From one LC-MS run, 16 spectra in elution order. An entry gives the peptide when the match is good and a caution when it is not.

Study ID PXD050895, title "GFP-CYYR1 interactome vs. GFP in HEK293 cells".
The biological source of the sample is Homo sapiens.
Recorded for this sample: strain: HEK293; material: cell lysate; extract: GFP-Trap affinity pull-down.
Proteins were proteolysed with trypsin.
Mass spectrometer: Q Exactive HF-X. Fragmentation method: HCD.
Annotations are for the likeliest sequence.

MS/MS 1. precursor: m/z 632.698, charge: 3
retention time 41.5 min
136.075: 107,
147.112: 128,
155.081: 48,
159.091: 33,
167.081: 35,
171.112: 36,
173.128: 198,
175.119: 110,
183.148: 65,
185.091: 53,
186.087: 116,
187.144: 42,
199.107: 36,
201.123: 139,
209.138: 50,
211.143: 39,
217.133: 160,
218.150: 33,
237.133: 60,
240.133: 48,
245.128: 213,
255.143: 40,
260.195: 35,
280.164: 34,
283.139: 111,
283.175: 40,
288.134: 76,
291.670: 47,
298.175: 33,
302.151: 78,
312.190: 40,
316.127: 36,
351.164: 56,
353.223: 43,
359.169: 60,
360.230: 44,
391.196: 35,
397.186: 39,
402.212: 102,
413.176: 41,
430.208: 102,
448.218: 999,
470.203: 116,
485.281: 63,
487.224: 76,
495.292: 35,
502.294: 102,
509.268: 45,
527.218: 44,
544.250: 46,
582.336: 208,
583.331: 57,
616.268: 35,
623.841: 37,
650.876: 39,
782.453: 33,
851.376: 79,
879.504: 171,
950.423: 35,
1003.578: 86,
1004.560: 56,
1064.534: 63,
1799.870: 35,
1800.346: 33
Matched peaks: 175.119 y1 +R | 485.281 y5 | 582.336 y6 +P | 291.670 y6^2 | 782.453 y8 +SI | 879.504 y9 +P | 237.133 b2 +HV | 209.138 a2
Hits:
  HVGKTPIVGQPSIPGGPVR - fairly high, 85%
Explained intensity: 14%; Stretches of unproven order: H1-V2, G3-Q10, S12-I13, G15-V18

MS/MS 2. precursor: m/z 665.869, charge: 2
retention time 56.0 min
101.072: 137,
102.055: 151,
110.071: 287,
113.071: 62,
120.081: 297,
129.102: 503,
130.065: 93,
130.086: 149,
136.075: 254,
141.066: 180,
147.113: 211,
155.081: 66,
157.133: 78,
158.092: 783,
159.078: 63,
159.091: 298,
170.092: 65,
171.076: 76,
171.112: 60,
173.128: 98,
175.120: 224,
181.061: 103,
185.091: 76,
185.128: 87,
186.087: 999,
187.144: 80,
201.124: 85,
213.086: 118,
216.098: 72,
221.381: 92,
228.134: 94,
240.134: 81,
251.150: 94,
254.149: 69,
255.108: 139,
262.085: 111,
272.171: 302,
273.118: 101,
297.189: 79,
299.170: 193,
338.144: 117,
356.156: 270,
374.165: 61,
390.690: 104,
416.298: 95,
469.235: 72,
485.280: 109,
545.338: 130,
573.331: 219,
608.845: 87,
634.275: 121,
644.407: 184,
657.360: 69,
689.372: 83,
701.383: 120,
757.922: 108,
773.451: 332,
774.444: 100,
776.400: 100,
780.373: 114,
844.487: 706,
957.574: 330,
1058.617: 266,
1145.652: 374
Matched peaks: 147.113 y1 +K | 416.298 y3 +RL | 545.338 y4 +E | 644.407 y5 +V | 773.451 y6 +E | 844.487 y7 +A | 957.574 y8 +L | 1058.617 y9 +T | 1145.652 y10 +S | 573.331 y10^2 | 608.845 y11^2 +A | 186.087 b2 +NA | 273.118 b3 +S | 374.165 b4 +T | 129.102 y1-H2O | 130.086 y1-NH3 | 255.108 b3-H2O | 356.156 b4-H2O | 469.235 b5-H2O | 158.092 a2 | 657.360 prec-NH3^2 | 141.066 AS-H2O internal | 157.133 LA-CO internal | 159.078 AS internal | 185.128 LA internal | 102.055 Imm-E
Hits:
  NASTLAEVERLK - high, 99%
Explained intensity: 58%; Stretches of unproven order: R10-L11

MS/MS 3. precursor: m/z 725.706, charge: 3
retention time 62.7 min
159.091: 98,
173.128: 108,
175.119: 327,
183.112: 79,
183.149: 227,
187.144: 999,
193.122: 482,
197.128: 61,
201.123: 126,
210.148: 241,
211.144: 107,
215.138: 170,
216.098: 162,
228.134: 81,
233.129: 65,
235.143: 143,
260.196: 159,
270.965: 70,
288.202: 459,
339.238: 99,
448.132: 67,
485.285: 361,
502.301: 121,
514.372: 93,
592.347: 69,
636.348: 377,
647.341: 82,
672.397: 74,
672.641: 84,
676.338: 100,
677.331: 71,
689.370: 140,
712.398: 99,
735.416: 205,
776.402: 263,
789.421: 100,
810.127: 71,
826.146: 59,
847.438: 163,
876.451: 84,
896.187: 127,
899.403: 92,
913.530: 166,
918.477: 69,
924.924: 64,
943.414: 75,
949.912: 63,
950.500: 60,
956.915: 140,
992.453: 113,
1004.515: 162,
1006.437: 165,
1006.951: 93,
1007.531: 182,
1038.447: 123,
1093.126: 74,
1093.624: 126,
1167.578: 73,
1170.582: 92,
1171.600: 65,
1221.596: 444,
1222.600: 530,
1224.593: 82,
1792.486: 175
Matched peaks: 175.119 y1 +R | 288.202 y2 +I | 636.348 y5 +GYQ | 735.416 y6 +V | 950.500 y8 +SQ | 1007.531 y9 +G | 1170.582 y10 +Y | 676.338 b6 | 789.421 b7 +L | 876.451 b8 +S | 1004.515 b9 +Q | 1167.578 b10 +Y | 1224.593 b11 +G
Hits:
  RVGFESLSQYGSQVGYQIR picked at isotope +1 - high, 99%
Explained intensity: 22%; Stretches of unproven order: R1-S6, S12-Q13, G15-Q17

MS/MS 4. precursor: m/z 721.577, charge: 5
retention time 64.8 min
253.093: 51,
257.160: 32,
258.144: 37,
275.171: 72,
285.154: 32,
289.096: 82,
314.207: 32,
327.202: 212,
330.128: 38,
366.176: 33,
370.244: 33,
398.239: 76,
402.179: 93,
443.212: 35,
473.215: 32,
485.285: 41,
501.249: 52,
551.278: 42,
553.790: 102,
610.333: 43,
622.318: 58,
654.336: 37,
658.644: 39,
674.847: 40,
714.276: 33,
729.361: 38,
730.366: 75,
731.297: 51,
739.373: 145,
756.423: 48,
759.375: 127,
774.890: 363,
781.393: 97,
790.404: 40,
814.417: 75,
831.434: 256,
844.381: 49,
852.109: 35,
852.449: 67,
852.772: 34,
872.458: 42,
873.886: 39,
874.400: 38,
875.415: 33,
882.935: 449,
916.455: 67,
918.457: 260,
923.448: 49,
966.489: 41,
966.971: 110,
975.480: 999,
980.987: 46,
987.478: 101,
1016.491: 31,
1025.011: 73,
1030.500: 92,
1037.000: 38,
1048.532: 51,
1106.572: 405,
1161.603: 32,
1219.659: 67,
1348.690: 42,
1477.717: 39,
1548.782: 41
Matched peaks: no ion series assigned
Hits: unidentified

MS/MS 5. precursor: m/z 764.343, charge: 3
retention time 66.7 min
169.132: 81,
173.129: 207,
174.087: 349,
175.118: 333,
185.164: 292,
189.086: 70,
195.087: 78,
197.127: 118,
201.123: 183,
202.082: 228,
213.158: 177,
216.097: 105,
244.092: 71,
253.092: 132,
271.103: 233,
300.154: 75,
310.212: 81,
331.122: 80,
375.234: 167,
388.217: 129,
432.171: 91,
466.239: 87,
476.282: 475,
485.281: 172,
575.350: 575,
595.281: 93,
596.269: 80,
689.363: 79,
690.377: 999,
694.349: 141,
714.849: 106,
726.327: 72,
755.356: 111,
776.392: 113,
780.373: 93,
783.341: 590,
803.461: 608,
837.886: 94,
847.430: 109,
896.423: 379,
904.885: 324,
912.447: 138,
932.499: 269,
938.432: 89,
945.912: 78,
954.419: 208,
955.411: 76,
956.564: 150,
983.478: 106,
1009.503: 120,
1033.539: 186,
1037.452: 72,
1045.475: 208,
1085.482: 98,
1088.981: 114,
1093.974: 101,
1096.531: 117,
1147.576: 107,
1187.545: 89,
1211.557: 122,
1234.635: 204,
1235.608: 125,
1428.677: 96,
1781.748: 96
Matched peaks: no ion series assigned
Hits: none found

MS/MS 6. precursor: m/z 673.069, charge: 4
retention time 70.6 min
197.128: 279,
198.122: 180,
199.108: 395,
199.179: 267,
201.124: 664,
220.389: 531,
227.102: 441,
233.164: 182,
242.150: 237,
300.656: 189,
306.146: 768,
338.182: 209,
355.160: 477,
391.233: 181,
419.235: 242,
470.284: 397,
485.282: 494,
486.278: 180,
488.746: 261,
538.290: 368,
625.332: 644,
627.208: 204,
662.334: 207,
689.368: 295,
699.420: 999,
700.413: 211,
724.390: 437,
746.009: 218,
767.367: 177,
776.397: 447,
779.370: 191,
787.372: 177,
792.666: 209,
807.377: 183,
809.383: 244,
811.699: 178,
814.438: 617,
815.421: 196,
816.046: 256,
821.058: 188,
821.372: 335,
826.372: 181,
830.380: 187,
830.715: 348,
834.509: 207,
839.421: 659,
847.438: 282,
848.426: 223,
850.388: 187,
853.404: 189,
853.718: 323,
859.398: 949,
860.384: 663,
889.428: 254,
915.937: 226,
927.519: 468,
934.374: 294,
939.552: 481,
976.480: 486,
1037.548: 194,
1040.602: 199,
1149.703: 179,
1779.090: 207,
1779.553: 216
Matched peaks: 338.182 y2 +YR | 538.290 y4 +SI | 625.332 y5 +S | 724.390 y6 +V | 839.421 y7 +D | 976.480 y8 +H | 488.746 y8^2 | 815.421 y14^2 | 830.380 y21^3 | 859.398 y22^3 +S | 201.124 b2 +IS | 830.715 y21^3 M+1
Hits:
  ISM[+15.9949]FCHVEPE[-18.0106]QVICVHDVSSIYR - very low, 15%
  ISM[+15.9949]FCHVE[-18.0106]PEQVICVHDVSSIYR - very low, 15%
These differ only in where the modification sits.

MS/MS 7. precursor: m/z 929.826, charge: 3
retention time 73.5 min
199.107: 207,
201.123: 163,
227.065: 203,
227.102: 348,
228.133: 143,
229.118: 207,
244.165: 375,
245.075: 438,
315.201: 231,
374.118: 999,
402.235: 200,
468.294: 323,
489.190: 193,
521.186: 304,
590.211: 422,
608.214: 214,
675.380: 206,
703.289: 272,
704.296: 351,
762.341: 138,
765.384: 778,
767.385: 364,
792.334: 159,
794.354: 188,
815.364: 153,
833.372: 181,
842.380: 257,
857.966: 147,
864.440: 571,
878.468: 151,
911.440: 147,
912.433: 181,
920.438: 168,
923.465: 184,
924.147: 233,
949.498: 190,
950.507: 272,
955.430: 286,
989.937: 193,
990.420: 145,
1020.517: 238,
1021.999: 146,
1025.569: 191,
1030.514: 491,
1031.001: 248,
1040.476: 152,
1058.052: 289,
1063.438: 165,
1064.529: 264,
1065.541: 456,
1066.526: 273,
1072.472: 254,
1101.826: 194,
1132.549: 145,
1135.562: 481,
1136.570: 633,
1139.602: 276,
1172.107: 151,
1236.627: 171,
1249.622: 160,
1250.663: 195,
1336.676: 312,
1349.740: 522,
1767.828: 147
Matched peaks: 244.165 y2 +PK | 402.235 y4 +AS | 857.966 y18^2 | 1058.052 y22^2 | 1172.107 y24^2 +EV | 1236.627 y25^2 +E | 315.201 b3 +KSV | 199.107 b2-NH3
Hits:
  KSVEEVASEIQPFLRGAGSIAGASASPK picked at isotope +1 - low, 45%

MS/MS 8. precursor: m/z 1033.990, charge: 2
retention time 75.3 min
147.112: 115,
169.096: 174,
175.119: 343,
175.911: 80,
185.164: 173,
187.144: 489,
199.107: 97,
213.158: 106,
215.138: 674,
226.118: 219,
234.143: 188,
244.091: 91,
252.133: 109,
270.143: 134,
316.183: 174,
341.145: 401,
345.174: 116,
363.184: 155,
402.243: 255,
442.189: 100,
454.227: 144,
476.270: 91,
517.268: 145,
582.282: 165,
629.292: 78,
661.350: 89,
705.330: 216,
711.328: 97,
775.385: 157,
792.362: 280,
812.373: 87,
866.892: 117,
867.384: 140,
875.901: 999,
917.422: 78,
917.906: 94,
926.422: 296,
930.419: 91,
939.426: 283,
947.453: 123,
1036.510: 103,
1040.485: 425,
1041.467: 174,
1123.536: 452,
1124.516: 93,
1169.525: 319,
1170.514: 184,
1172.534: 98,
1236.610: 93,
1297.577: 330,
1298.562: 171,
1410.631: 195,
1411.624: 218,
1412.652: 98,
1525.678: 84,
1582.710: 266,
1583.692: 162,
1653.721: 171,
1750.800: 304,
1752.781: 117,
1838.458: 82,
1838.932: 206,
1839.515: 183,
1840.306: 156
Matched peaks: 175.119 y1 +R | 402.243 y3 +QV | 517.268 y4 +D | 705.330 y6 +GM | 792.362 y7 +S | 939.426 y8 +F | 1040.485 y9 +T | 1169.525 y10 +E | 1297.577 y11 +Q | 1525.678 y13 +DL | 1582.710 y14 +G | 1653.721 y15 +A | 1750.800 y16 +P | 875.901 y16^2 | 926.422 y17^2 +T | 215.138 b2 +TL | 316.183 b3 +T | 866.892 y16-H2O^2 | 867.384 y16-NH3^2 | 917.422 y17-H2O^2 | 917.906 y17-NH3^2 | 187.144 a2 | 169.096 PA internal | 199.107 TP internal | 226.118 PAG internal | 244.091 DQ internal | 252.133 TPA-H2O internal | 270.143 TPA internal | 341.145 PAGD internal | 454.227 PAGDL internal | 582.282 PAGDLQ internal
Hits:
  TLTPAGDLQETFSGMDQVR picked at isotope +1 - fairly high, 90%
Explained intensity: 63%; Stretches of unproven order: T1-L2, D7-L8, G14-M15, Q17-V18

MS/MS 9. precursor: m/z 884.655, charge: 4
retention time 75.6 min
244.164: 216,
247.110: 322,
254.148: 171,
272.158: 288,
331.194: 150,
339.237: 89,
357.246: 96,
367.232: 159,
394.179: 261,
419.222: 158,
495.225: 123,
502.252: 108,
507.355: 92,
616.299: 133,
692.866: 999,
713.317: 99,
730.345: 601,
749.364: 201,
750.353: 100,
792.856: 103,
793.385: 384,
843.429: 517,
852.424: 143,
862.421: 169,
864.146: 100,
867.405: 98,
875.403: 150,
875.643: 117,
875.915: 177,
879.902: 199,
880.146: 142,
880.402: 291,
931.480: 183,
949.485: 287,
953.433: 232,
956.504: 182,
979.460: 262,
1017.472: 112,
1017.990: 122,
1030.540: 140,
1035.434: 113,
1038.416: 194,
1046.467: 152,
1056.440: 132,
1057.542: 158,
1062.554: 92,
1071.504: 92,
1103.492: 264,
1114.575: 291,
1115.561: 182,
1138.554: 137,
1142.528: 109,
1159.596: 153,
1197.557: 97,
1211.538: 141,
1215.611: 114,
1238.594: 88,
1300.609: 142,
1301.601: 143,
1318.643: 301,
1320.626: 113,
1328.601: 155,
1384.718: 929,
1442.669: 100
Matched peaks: 953.433 y16^2 | 1046.467 y17^2 +W | 1103.492 y18^2 +N | 793.385 b7 | 979.460 b8 +W | 1142.528 b9 +Y | 1328.601 b11 +SV | 1442.669 b12 +N | 749.364 y13-NH3^2 | 1211.538 b10-H2O | 713.317 b12-NH3^2 | 879.902 prec-NH3^4 | 880.146 prec-NH3^4 M+1 | 880.402 prec-NH3^4 M+2
Hits:
  RSTYLGDWYSVNWM[+15.9949]EDSDVEDLTKETLHK picked at isotope +2 - low, 45%
  RSTYLGDWYSVN[+0.9840]WM[+15.9949]EDSDVEDLTKETLHK picked at isotope +1 - very low, 15%
Deamidation and a 13C precursor both add about 1 Da.

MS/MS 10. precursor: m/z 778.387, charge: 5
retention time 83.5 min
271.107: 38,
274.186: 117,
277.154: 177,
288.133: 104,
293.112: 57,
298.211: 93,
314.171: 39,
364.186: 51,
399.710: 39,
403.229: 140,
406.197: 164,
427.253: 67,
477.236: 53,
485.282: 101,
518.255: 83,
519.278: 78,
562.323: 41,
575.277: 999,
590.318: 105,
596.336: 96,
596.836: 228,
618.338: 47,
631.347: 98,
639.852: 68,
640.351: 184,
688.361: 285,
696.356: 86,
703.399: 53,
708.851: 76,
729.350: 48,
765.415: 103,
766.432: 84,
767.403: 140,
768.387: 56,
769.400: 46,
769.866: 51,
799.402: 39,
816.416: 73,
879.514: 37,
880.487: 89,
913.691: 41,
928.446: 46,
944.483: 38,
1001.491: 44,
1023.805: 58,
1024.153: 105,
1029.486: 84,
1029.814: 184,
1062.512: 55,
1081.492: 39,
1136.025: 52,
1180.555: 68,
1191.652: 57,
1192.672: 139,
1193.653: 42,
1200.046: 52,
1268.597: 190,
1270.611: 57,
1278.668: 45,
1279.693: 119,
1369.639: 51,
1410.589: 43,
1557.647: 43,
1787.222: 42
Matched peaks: 274.186 y2 +VR | 403.229 y3 +E | 518.255 y4 +D | 575.277 y5 +G | 688.361 y6 +I | 816.416 y7 +Q | 944.483 y8 +Q | 1001.491 y9 +G | 708.851 y13^2 | 768.387 y21^3 | 1029.486 y28^3 | 1062.512 y29^3 +V | 298.211 b3 +LAL | 427.253 b4 +E | 590.318 b5 +Y | 703.399 b6 +I | 696.356 b12^2 | 799.402 y7-NH3 | 399.710 y7-H2O^2 | 562.323 a5 | 277.154 YI internal | 293.112 EY internal | 314.171 ALE internal | 406.197 LEY internal | 477.236 ALEY internal | 519.278 LEYI internal | 1029.814 y28^3 M+1
Hits:
  LALEYIVPCM[+15.9949]NKHGICVVDD[-18.0106]FLGKETGQQIGDEVR - very low, 35%
  LALEYIVPCM[+15.9949]NKHGICVVD[-18.0106]DFLGKETGQQIGDEVR - very low, 35%
  LALEYIVPCM[+15.9949]NKHGICVVDDFLGKET[-18.0106]GQQIGDEVR - very low, 10%
  LALEYIVPCM[+15.9949]NKHGICVVDDFLGKE[-18.0106]TGQQIGDEVR - very low, 5%
These differ only in where the modification sits.

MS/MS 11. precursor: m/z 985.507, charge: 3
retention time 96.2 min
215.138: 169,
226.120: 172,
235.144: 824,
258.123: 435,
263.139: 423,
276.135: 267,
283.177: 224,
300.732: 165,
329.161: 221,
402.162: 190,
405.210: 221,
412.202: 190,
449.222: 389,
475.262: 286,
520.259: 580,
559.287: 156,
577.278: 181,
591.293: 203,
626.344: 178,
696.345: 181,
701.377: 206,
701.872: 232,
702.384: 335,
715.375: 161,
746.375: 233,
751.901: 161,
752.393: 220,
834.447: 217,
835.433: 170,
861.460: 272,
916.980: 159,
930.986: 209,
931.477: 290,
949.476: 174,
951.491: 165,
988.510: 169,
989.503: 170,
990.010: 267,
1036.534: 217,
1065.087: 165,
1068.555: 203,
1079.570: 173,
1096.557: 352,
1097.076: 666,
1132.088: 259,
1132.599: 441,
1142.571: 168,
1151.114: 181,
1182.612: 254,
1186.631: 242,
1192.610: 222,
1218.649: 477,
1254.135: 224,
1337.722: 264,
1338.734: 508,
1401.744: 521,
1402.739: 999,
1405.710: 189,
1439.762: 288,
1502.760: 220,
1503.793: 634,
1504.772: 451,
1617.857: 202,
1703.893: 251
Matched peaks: no ion series assigned
Hits: unknown

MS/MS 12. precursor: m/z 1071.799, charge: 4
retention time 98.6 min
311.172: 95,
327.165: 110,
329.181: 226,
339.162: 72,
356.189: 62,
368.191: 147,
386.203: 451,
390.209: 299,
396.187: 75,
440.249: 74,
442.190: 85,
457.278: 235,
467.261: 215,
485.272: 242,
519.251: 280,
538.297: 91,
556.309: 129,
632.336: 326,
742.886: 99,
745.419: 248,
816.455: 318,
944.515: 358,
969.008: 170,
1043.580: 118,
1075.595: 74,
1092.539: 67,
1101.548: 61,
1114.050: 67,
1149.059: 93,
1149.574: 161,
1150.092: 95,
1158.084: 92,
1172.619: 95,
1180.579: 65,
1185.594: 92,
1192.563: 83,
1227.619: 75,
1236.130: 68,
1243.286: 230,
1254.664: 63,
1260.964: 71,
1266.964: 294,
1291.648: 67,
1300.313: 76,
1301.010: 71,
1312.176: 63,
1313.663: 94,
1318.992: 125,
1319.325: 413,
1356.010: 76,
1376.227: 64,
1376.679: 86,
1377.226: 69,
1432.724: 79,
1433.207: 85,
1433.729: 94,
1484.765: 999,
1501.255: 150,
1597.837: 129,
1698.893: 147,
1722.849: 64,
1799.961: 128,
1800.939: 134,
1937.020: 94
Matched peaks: 390.209 y4 | 519.251 y5 +E | 632.336 y6 +L | 745.419 y7 +L | 816.455 y8 +A | 944.515 y9 +Q | 1043.580 y10 +V | 1172.619 y11 +E | 1484.765 y14 +PSQ | 742.886 y14^2 | 1597.837 y15 +L | 1698.893 y16 +T | 1799.961 y17 +T | 1937.020 y18 +H | 969.008 y18^2 | 1254.664 y23^2 | 1312.176 y24^2 +D | 1376.679 y25^2 +E | 1722.849 y31^2 | 1300.313 y36^3 | 1319.325 y37^3 +G | 329.181 b3 +SLQ | 386.203 b4 +G | 485.272 b5 +V | 556.309 b6 +A | 1180.579 b33^3 | 311.172 b3-H2O | 368.191 b4-H2O | 467.261 b5-H2O | 538.297 b6-H2O | 457.278 a5 | 442.190 PSQE internal
Hits:
  SLQGVAGVQDVEVHLEDQ[+0.9840]MVLVHTTLPSQEVQALLEGTGR - fairly high, 85%
  SLQGVAGVQ[+0.9840]DVEVHLEDQMVLVHTTLPSQEVQALLEGTGR - very low, 5%
These differ only in where the modification sits.
Explained intensity: 68%; Stretches of unproven order: S1-Q3, G7-Q9, D10-L15, Q18-V22, P27-Q29, G37-R40

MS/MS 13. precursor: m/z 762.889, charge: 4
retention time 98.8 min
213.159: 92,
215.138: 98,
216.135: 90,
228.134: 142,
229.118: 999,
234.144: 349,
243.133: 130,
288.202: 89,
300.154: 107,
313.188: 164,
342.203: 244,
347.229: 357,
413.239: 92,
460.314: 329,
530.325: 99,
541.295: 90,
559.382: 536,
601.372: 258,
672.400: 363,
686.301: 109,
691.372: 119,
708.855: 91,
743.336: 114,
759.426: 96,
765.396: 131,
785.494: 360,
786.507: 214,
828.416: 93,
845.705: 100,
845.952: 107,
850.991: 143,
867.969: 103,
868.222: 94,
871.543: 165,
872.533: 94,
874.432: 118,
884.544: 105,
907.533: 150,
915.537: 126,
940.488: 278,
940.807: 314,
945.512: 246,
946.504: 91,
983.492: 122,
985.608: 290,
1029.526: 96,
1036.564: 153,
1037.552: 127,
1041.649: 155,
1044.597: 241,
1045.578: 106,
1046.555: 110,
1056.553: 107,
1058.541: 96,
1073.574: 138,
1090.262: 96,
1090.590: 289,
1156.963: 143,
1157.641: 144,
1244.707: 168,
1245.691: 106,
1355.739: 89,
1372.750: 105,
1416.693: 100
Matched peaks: 288.202 y2 +IR | 759.426 y6 | 945.512 y7 +W | 1073.574 y8 +Q | 1416.693 y11 +DDL | 708.855 y11^2 | 765.396 y12^2 +I | 874.432 y14^2 +SM | 940.488 y24^3 | 983.492 y25^3 +E | 229.118 b2 +VE | 1058.541 b10 | 1056.553 y8-NH3 | 342.203 VLE internal
Hits:
  VETAESRVSVLESMIDDLQWDIDKIR picked at isotope +1 - fairly high, 90%
Explained intensity: 26%; Stretches of unproven order: T3-V10, L11-E12, S13-M14, D16-L18, D21-K24, I25-R26

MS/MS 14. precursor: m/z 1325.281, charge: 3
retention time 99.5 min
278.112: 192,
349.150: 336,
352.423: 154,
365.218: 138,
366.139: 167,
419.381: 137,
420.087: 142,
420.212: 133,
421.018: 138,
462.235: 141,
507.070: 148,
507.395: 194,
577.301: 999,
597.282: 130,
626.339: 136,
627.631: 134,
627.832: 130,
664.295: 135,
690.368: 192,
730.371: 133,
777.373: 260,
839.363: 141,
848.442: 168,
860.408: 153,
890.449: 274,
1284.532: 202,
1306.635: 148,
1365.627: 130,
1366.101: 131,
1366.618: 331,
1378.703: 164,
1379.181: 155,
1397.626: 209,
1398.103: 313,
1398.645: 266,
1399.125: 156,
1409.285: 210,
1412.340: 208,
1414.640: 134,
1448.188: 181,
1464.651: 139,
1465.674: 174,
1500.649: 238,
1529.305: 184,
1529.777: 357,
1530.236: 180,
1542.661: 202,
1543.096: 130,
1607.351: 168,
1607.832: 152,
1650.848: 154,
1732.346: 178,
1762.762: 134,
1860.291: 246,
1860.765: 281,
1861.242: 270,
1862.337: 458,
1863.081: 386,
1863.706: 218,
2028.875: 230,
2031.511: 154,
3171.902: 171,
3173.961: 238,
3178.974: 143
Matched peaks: 365.218 y3 +FAK | 577.301 y5 +PD | 848.442 y8 +GTL | 2028.875 y19 | 349.150 b3 +NAY | 462.235 b4 +L | 664.295 b6 +SD | 777.373 b7 +L | 890.449 b8 +L
Hits:
  NAYLSDLLPENISGSQQNNDLDASSEDFSGTLPDFAK picked at isotope +1 - medium, 75%

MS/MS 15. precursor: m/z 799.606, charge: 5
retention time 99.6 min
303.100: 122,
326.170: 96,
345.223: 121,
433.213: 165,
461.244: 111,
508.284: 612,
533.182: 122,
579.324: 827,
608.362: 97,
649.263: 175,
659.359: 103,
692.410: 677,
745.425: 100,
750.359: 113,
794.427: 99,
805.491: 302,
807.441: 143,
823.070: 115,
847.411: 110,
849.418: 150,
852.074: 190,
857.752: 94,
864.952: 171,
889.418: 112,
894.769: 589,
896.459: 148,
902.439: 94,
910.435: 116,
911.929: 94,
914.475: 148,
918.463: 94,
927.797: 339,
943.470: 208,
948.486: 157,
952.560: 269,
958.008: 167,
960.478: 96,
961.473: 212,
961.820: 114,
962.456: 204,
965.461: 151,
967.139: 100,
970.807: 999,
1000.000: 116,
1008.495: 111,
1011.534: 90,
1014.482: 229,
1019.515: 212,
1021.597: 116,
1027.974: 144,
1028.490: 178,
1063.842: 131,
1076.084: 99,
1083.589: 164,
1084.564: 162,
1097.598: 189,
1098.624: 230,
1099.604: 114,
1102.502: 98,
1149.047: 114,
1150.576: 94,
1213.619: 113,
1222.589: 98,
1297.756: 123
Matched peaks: 345.223 y3 +AVR | 508.284 y4 +Y | 579.324 y5 +A | 692.410 y6 +L | 805.491 y7 +L | 952.560 y8 +F | 1083.589 y9 +M | 533.182 b5 | 902.439 b16^2 | 852.074 b24^3 | 894.769 b25^3 +Q | 927.797 b26^3 +V | 970.807 b27^3 +E | 1014.482 b28^3 +M | 943.470 b17-NH3^2
Hits:
  DTSNDPGQLLRNHLNQVGHTGGLEQVEMFLLAYAVR picked at isotope +1 - fairly high, 85%
Explained intensity: 47%; Stretches of unproven order: D1-D5, P6-Q16, V17-E24, A34-R36

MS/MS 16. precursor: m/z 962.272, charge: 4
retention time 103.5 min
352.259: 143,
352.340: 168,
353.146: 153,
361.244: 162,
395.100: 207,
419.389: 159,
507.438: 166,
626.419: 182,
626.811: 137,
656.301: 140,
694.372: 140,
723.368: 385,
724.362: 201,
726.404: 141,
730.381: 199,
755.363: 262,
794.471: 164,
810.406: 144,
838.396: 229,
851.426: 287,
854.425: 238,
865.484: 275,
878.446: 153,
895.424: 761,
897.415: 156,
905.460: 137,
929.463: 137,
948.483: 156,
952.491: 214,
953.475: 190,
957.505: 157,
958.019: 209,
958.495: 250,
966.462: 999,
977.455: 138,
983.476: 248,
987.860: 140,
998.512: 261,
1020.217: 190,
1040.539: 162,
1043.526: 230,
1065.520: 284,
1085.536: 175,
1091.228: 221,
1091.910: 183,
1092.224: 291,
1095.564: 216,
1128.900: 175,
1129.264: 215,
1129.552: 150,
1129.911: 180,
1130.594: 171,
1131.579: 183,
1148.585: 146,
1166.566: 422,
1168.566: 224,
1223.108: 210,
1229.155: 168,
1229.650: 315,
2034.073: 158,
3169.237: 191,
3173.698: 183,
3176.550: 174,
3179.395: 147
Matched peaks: 361.244 y3 +ITK | 1229.155 y22^2 | 865.484 y23^3 +H | 1130.594 y31^3 | 726.404 b6 | 952.491 b8 +PE | 694.372 b13^2 | 851.426 b16^2 +AQD | 957.505 b18^2 +VI | 1223.108 b23^2 | 1091.228 b30^3 | 1128.900 b31^3 +L | 948.483 b18-H2O^2 | 1229.650 y22^2 M+1
Hits:
  LLIDRDPEGAVAHAQDVISDLLCNRIDISQLVITK picked at isotope +2 - medium, 75%
  LLIDRDPEGAVAHAQDVISDLLCN[+0.9840]RIDISQLVITK picked at isotope +1 - very low, 10%
Deamidation and a 13C precursor both add about 1 Da.